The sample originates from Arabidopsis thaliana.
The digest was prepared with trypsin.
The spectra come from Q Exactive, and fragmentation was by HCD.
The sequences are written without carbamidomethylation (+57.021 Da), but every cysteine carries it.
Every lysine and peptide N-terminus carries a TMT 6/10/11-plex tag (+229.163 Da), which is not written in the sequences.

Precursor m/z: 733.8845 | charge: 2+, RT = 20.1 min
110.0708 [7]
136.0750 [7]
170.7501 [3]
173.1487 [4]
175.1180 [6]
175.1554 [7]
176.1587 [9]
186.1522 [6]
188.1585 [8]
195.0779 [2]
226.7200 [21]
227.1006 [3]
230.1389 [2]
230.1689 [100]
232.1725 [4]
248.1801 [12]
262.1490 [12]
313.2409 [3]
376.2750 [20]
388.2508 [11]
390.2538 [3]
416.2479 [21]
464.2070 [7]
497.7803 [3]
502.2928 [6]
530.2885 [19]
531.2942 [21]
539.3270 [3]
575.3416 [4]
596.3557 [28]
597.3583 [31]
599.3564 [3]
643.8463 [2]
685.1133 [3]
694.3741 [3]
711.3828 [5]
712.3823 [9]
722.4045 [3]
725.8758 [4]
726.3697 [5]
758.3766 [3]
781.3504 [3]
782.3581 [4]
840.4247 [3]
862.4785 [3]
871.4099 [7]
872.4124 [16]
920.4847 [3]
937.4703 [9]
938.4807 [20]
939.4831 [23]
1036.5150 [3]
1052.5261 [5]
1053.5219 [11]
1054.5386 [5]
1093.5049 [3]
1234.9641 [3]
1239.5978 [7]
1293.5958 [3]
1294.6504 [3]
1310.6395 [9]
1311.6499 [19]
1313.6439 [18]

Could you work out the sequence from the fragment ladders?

For precursor m/z 733.8845 and charge 2+: neutral mass 1465.754 Da.

The y-ion series, read from the C-terminus, with a start of 19.018 (water plus a proton):
y1 376.2750: +357.2572 = K(+229.16)
y3 596.3557: +220.0807 = a gap that could be G + Y
y4 711.3828: +115.0271 = D
y5 840.4247: +129.0419 = E
y6 937.4703: +97.0456 = P
The gap from the last y ion to the whole peptide (MH+) is 529.29, which corresponds to a gap that could be H + Y, or N + W, after taking off the terminal +229.16

From a start of one proton (1.007), the b ions read from the N-terminal end:
b1 416.2479: +415.2406 = W with the terminal +229.16
b2 530.2885: +114.0406 = N
b 871.4099: +341.1214 = an unread stretch
Subtracting water and the last b ion from MH+: 577.34 = an unread stretch

Putting the steps together: WNPED[220.0807 Da]K. This is not a full sequence.

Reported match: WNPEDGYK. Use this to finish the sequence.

- GY: calculated 220.085, observed 220.0807
Its calculated mass is 1465.761 Da, and the precursor gives 1465.754.

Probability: 99%
Fragment assignments: 136.08 [immonium Y]; 230.17 [tag ion]; 376.28 [y1]; 388.25 [a1]; 416.25 [b1]; 502.29 [a2]; 530.29 [b2]; 596.36 [y3]; 711.38 [y4]; 840.42 [y5]; 871.41 [b5]; 937.47 [y6]